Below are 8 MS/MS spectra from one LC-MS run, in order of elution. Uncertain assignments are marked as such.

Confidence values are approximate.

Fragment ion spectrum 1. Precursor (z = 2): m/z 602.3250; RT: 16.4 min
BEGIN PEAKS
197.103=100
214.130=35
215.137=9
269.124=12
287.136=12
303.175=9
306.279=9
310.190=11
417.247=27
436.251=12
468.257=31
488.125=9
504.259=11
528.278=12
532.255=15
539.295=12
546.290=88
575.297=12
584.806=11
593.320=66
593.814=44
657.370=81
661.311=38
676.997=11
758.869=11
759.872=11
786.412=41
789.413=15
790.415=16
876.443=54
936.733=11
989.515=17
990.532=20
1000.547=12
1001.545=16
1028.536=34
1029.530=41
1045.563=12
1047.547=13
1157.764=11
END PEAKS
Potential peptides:
* GRLSKDEIER isolated at M+1 [0.90]
Fragment matches:
BEGIN PEAKS
197.103=100 (b2-NH3)
214.130=35 (b2)
215.137=9 (?)
269.124=12 (?)
287.136=12 (y2-NH3)
303.175=9 (?)
306.279=9 (?)
310.190=11 (b3-NH3)
417.247=27 (y3)
436.251=12 (?)
468.257=31 (?)
488.125=9 (?)
504.259=11 (?)
528.278=12 (y4-H2O)
532.255=15 (?)
539.295=12 (?)
546.290=88 (y4)
575.297=12 (?)
584.806=11 (?)
593.320=66 (prec-NH3^2)
593.814=44 (?)
657.370=81 (b6)
661.311=38 (y5)
676.997=11 (?)
758.869=11 (?)
759.872=11 (?)
786.412=41 (b7)
789.413=15 (y6)
790.415=16 (y6 13C)
876.443=54 (y7)
936.733=11 (?)
989.515=17 (?)
990.532=20 (?)
1000.547=12 (a9)
1001.545=16 (a9 13C)
1028.536=34 (b9)
1029.530=41 (b9 13C)
1045.563=12 (?)
1047.547=13 (?)
1157.764=11 (?)
END PEAKS

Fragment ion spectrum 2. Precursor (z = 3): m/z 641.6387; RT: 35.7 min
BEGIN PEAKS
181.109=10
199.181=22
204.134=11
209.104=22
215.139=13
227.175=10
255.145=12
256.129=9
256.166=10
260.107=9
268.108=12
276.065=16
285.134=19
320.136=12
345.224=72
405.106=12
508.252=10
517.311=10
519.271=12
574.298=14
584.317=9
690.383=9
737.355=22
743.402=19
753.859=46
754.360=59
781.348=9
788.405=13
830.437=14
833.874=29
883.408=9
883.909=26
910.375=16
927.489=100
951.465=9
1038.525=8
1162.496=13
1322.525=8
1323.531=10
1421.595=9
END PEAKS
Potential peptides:
* GVVC[+57.0215]PNREC[+57.0215]IYNDGLR isolated at M+1 [0.90]
Fragment matches:
BEGIN PEAKS
181.109=10 (?)
199.181=22 (?)
204.134=11 (?)
209.104=22 (?)
215.139=13 (?)
227.175=10 (?)
255.145=12 (?)
256.129=9 (?)
256.166=10 (b3)
260.107=9 (?)
268.108=12 (?)
276.065=16 (?)
285.134=19 (?)
320.136=12 (?)
345.224=72 (y3)
405.106=12 (?)
508.252=10 (?)
517.311=10 (?)
519.271=12 (?)
574.298=14 (y5)
584.317=9 (?)
690.383=9 (?)
737.355=22 (y6)
743.402=19 (?)
753.859=46 (y12^2)
754.360=59 (y12^2 13C)
781.348=9 (?)
788.405=13 (?)
830.437=14 (?)
833.874=29 (y13^2)
883.408=9 (y14^2)
883.909=26 (y14^2 13C)
910.375=16 (?)
927.489=100 (?)
951.465=9 (?)
1038.525=8 (?)
1162.496=13 (?)
1322.525=8 (?)
1323.531=10 (?)
1421.595=9 (?)
END PEAKS

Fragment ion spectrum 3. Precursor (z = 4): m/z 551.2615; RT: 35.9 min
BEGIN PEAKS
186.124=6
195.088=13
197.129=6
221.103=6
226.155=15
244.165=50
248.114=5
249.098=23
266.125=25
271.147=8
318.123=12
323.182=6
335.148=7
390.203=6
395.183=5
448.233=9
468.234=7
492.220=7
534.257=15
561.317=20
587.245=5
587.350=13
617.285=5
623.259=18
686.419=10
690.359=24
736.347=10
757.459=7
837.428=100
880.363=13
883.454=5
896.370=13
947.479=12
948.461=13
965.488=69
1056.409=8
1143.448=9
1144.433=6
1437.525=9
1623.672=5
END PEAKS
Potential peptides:
* HGKYMSC[+57.0215]C[+57.0215]LMYRGDVVPK isolated at M+1 [0.90]
Fragment matches:
BEGIN PEAKS
186.124=6 (?)
195.088=13 (b2)
197.129=6 (?)
221.103=6 (?)
226.155=15 (y2-H2O)
244.165=50 (y2)
248.114=5 (?)
249.098=23 (?)
266.125=25 (?)
271.147=8 (?)
318.123=12 (?)
323.182=6 (b3)
335.148=7 (?)
390.203=6 (?)
395.183=5 (?)
448.233=9 (?)
468.234=7 (b4-H2O)
492.220=7 (?)
534.257=15 (?)
561.317=20 (?)
587.245=5 (b14^3)
587.350=13 (?)
617.285=5 (b5)
623.259=18 (?)
686.419=10 (?)
690.359=24 (?)
736.347=10 (?)
757.459=7 (?)
837.428=100 (?)
880.363=13 (b14^2)
883.454=5 (?)
896.370=13 (?)
947.479=12 (?)
948.461=13 (?)
965.488=69 (?)
1056.409=8 (?)
1143.448=9 (?)
1144.433=6 (?)
1437.525=9 (?)
1623.672=5 (?)
END PEAKS

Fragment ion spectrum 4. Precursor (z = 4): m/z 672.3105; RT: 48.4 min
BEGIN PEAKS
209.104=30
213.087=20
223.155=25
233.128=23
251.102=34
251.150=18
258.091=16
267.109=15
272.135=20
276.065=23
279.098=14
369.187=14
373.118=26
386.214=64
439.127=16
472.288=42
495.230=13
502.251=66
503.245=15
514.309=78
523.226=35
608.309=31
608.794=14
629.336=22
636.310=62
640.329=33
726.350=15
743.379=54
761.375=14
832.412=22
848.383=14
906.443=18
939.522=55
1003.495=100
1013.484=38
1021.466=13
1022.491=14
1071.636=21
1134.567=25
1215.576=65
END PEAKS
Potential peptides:
* AGGPC[+57.0215]DYLGGAAEHIPDPYNDKPNR isolated at M+2 [0.90]
Fragment matches:
BEGIN PEAKS
209.104=30 (?)
213.087=20 (internal PD)
223.155=25 (internal HI-CO)
233.128=23 (?)
251.102=34 (internal DY-CO)
251.150=18 (internal HI)
258.091=16 (internal PC[+57.0215])
267.109=15 (internal EH)
272.135=20 (y2-NH3)
276.065=23 (internal C[+57.0215]D)
279.098=14 (internal DY)
369.187=14 (y3-NH3)
373.118=26 (internal PC[+57.0215]D)
386.214=64 (y3)
439.127=16 (internal C[+57.0215]DY)
472.288=42 (?)
495.230=13 (?)
502.251=66 (y8^2)
503.245=15 (?)
514.309=78 (y4)
523.226=35 (?)
608.309=31 (?)
608.794=14 (?)
629.336=22 (y5)
636.310=62 (?)
640.329=33 (?)
726.350=15 (y6-NH3)
743.379=54 (y6)
761.375=14 (?)
832.412=22 (?)
848.383=14 (?)
906.443=18 (y7)
939.522=55 (?)
1003.495=100 (y8)
1013.484=38 (?)
1021.466=13 (?)
1022.491=14 (?)
1071.636=21 (?)
1134.567=25 (?)
1215.576=65 (y10)
END PEAKS

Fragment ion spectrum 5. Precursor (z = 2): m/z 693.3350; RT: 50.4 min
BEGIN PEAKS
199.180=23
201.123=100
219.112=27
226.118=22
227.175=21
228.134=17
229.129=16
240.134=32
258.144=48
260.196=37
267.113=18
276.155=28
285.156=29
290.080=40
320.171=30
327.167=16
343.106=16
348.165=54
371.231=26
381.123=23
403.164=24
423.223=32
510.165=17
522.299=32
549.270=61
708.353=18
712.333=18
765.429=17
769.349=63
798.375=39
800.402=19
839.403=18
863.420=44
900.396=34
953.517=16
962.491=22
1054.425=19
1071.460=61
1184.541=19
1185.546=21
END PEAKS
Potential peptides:
* SIIGNMGYC[+57.0215]ELK isolated at M+1 [0.99]
Fragment matches:
BEGIN PEAKS
199.180=23 (?)
201.123=100 (b2)
219.112=27 (?)
226.118=22 (?)
227.175=21 (?)
228.134=17 (?)
229.129=16 (?)
240.134=32 (?)
258.144=48 (?)
260.196=37 (y2)
267.113=18 (?)
276.155=28 (?)
285.156=29 (internal IGN)
290.080=40 (?)
320.171=30 (?)
327.167=16 (?)
343.106=16 (?)
348.165=54 (?)
371.231=26 (b4)
381.123=23 (internal GYC[+57.0215])
403.164=24 (internal C[+57.0215]EL)
423.223=32 (?)
510.165=17 (internal GYC[+57.0215]E)
522.299=32 (?)
549.270=61 (y4)
708.353=18 (?)
712.333=18 (y5)
765.429=17 (?)
769.349=63 (y6)
798.375=39 (?)
800.402=19 (?)
839.403=18 (?)
863.420=44 (?)
900.396=34 (y7)
953.517=16 (?)
962.491=22 (?)
1054.425=19 (y9-NH3)
1071.460=61 (y9)
1184.541=19 (y10)
1185.546=21 (y10 13C)
END PEAKS

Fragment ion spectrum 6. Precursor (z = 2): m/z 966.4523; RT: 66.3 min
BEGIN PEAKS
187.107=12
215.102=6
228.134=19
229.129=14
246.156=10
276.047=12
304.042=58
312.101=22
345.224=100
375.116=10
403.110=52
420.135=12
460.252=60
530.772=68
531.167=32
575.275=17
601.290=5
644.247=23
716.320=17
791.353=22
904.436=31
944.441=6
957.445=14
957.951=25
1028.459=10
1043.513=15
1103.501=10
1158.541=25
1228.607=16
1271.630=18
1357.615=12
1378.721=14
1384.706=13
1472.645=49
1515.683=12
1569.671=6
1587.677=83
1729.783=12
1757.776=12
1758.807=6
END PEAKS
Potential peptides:
* C[+39.9949]C[+57.0215]VQLLDRLSEDDVAR [0.90]
Fragment matches:
BEGIN PEAKS
187.107=12 (internal DV-CO)
215.102=6 (internal DV)
228.134=19 (internal VQ)
229.129=14 (y2-NH3)
246.156=10 (y2)
276.047=12 (a2)
304.042=58 (b2)
312.101=22 (?)
345.224=100 (y3)
375.116=10 (a3)
403.110=52 (b3)
420.135=12 (?)
460.252=60 (y4)
530.772=68 (y9^2)
531.167=32 (b4)
575.275=17 (y5)
601.290=5 (?)
644.247=23 (b5)
716.320=17 (?)
791.353=22 (y7)
904.436=31 (y8)
944.441=6 (?)
957.445=14 (prec-H2O^2)
957.951=25 (prec-H2O^2 13C)
1028.459=10 (b8)
1043.513=15 (y9-NH3)
1103.501=10 (?)
1158.541=25 (y10-NH3)
1228.607=16 (?)
1271.630=18 (y11-NH3)
1357.615=12 (b11)
1378.721=14 (?)
1384.706=13 (y12-NH3)
1472.645=49 (b12)
1515.683=12 (?)
1569.671=6 (b13-H2O)
1587.677=83 (b13)
1729.783=12 (a15)
1757.776=12 (b15)
1758.807=6 (?)
END PEAKS

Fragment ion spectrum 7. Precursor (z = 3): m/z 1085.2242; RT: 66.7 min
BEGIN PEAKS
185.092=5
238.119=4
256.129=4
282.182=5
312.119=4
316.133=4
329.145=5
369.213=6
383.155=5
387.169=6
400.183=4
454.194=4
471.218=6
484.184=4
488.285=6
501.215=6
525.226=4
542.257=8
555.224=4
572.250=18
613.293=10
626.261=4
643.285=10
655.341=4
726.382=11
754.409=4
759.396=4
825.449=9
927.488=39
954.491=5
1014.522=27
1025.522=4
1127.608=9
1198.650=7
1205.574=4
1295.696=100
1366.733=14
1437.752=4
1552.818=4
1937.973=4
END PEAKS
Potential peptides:
* AAAQEAALVEATTAPSM[+15.9949]ANAAPALSPAAAELAER isolated at M+2 [0.80]
* AAAQEAALVEATTAPSM[+15.9949]AN[+0.9840]AAPALSPAAAELAER isolated at M+1 [0.10]
Fragment matches for the leading candidate:
BEGIN PEAKS
185.092=5 (internal PS)
238.119=4 (internal APS-H2O)
256.129=4 (internal APS)
282.182=5 (internal PAL)
312.119=4 (?)
316.133=4 (?)
329.145=5 (internal AQE)
369.213=6 (internal PALS)
383.155=5 (?)
387.169=6 (?)
400.183=4 (internal AAQE)
454.194=4 (b5-NH3)
471.218=6 (b5)
484.184=4 (?)
488.285=6 (y4)
501.215=6 (?)
525.226=4 (b6-NH3)
542.257=8 (b6)
555.224=4 (?)
572.250=18 (?)
613.293=10 (b7)
626.261=4 (?)
643.285=10 (?)
655.341=4 (?)
726.382=11 (b8)
754.409=4 (?)
759.396=4 (y7)
825.449=9 (b9)
927.488=39 (y9)
954.491=5 (b10)
1014.522=27 (y10)
1025.522=4 (b11)
1127.608=9 (y11)
1198.650=7 (y12)
1205.574=4 (y25-NH3^2)
1295.696=100 (y13)
1366.733=14 (y14)
1437.752=4 (y15)
1552.818=4 (?)
1937.973=4 (?)
END PEAKS

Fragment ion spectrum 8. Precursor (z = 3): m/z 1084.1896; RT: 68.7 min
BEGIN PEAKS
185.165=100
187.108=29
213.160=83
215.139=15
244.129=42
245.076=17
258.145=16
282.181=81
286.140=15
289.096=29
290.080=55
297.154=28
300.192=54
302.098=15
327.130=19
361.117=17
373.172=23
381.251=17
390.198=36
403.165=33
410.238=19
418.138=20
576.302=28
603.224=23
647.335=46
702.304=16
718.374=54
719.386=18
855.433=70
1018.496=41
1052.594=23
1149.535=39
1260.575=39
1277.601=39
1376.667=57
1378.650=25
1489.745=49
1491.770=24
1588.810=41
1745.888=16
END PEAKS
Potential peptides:
* LVSVGAC[+57.0215]ELEDSDEGVVIVQMYHAASVNEK isolated at M+2 [0.90]
Fragment matches:
BEGIN PEAKS
185.165=100 (a2)
187.108=29 (internal VS)
213.160=83 (b2)
215.139=15 (?)
244.129=42 (internal SVG)
245.076=17 (internal ED)
258.145=16 (y2-H2O)
282.181=81 (b3-H2O)
286.140=15 (internal EGV)
289.096=29 (internal GAC[+57.0215])
290.080=55 (internal C[+57.0215]E)
297.154=28 (?)
300.192=54 (b3)
302.098=15 (internal DEG)
327.130=19 (?)
361.117=17 (internal AC[+57.0215]E)
373.172=23 (y3-NH3)
381.251=17 (b4-H2O)
390.198=36 (y3)
403.165=33 (internal C[+57.0215]EL)
410.238=19 (?)
418.138=20 (internal GAC[+57.0215]E)
576.302=28 (y5)
603.224=23 (?)
647.335=46 (y6)
702.304=16 (?)
718.374=54 (y7)
719.386=18 (?)
855.433=70 (y8)
1018.496=41 (y9)
1052.594=23 (?)
1149.535=39 (y10)
1260.575=39 (b12)
1277.601=39 (y11)
1376.667=57 (y12)
1378.650=25 (?)
1489.745=49 (y13)
1491.770=24 (?)
1588.810=41 (y14)
1745.888=16 (?)
END PEAKS

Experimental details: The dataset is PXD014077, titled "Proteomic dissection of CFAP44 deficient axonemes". Source organism: Leishmania mexicana MHOM/GT/2001/U1103. The study asks how loss of the axonemal protein CFAP44 changes the protein composition of the Leishmania mexicana flagellar axoneme. Flagellar skeletons were purified from CFAP44 knockout promastigotes and the parental Cas9 T7 line and compared by label-free quantitative proteomics. Sample details: strain: MHOM/GT/2001/U1103 Cas9 T7; material: flagellar skeletons (axonemes) of promastigotes; genotype: parental (Cas9 T7); extract: detergent- and salt-insoluble flagellar skeleton fraction. The digesting enzyme was trypsin. Note that the data were acquired on Q Exactive with HCD fragmentation.